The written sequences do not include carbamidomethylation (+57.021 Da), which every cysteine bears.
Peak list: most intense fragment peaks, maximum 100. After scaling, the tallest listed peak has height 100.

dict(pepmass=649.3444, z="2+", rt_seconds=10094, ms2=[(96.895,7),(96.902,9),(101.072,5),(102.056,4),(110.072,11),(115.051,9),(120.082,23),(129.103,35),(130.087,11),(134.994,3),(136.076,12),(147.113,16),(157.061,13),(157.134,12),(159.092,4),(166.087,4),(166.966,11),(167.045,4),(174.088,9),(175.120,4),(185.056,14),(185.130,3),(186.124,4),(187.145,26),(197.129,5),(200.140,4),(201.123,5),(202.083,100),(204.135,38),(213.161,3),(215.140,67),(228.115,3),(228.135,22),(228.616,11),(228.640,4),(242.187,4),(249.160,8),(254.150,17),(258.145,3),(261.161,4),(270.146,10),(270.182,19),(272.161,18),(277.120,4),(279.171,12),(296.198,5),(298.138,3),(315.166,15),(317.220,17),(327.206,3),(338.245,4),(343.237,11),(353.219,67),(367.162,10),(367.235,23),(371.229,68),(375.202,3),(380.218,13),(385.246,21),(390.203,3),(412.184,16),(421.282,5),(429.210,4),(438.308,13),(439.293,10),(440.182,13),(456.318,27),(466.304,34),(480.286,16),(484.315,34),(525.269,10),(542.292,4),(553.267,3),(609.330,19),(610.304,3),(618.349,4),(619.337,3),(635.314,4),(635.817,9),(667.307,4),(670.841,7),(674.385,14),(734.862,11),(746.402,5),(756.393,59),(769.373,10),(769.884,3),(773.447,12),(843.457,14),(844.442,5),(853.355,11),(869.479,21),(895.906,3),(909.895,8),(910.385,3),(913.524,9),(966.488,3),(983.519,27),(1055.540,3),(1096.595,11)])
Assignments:
- y1, 147.113
- y2, 204.135
- y3, 317.220
- y4, 480.286
- y5, 609.330
- y6, 756.393
- y7, 869.479
- y8, 983.519
- y9, 1096.595
- b2, 202.083
- b3, 315.166
- b4, 429.210
- b5, 542.292
- y1-H2O, 129.103
- y1-NH3, 130.087
- y2-H2O, 186.124
- y8-NH3, 966.488
- b2-NH3, 185.056
- b3-NH3, 298.138
- b4-NH3, 412.184
- b5-NH3, 525.269
- a2, 174.088
- internal-NIF, 375.202
- internal-IFQ[Deamidated], 390.203
- internal-FQ[Deamidated]Y, 440.182
- internal-IFQ[Deamidated]Y, 553.267
- imm(F), 120.082
- imm(Y), 136.076
Top candidate: SNLNIFQ[Deamidated]YIGK (0.99)
Modifications: deamidation on Q7; Chemical formula: C60H92N14O18; Calculated mass: 1296.6714 Da; Mass error: +2.2 ppm; Matched intensity: 38%; From protein: Microsomal triglyceride transfer protein large subunit (Mttp, O08601); Taxon: Mus musculus

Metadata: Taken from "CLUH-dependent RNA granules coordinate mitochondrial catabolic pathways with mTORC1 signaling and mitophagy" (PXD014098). The sample comes from Mus musculus. Conditions of this sample: material: primary hepatocytes; genotype: liver-specific Cluh knockout. The peptides come from proteins digested with trypsin. The mass spectrometer used was Q Exactive, with HCD as the fragmentation method.